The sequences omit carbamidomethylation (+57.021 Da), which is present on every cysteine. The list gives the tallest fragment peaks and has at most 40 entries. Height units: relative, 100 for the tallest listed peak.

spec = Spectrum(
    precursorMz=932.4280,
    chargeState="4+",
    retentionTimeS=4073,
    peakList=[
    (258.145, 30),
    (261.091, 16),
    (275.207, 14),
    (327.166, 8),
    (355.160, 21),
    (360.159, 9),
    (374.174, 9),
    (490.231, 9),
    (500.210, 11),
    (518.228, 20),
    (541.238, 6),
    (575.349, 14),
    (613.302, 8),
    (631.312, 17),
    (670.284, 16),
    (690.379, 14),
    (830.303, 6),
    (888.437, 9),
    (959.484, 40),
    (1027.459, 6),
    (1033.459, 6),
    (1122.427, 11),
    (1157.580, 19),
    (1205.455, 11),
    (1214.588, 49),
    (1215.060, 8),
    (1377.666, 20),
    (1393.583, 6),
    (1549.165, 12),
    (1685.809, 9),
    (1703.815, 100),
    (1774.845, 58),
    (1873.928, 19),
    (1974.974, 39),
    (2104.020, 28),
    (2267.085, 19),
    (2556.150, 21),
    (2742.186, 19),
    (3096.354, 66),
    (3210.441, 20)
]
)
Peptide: SAVMELPEQWECYETVAPTQYGPTPGDDGKDKK, probability 0.99
Modified residues: only the fixed ones
Elemental formula: C162H244N40O57S2
Calculated mass: 3725.6865 Da
Precursor error: -1.0 ppm
Explained intensity: 85%
Bonds covered: 17 of 32
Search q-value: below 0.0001
Species: Sordaria macrospora
Fragment ions: y2 +KK (275.207) | y5 +GKD (575.349) | y6 +D (690.379) | y9 +PGD (959.484) | y11 +PT (1157.580) | y12 +G (1214.588) | y13 +Y (1377.666) | y16 +PTQ (1703.815) | y17 +A (1774.845) | y18 +V (1873.928) | y19 +T (1974.974) | y20 +E (2104.020) | y21 +Y (2267.085) | y23 +EC (2556.150) | y27 (3096.354) | b3 +SAV (258.145) | b5 +ME (518.228) | b6 +L (631.312) | y16-H2O (1685.809) | b6-H2O (613.302) | a5 (490.231) | ME internal (261.091) | PTQ internal (327.166) | PEQ internal (355.160) | VME internal (360.159) | MEL internal (374.174) | PEQW internal (541.238) | PEQWE internal (670.284)

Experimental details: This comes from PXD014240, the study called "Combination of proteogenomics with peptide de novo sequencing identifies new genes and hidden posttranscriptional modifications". The biological source of the sample is Sordaria macrospora. Digestion protease: trypsin.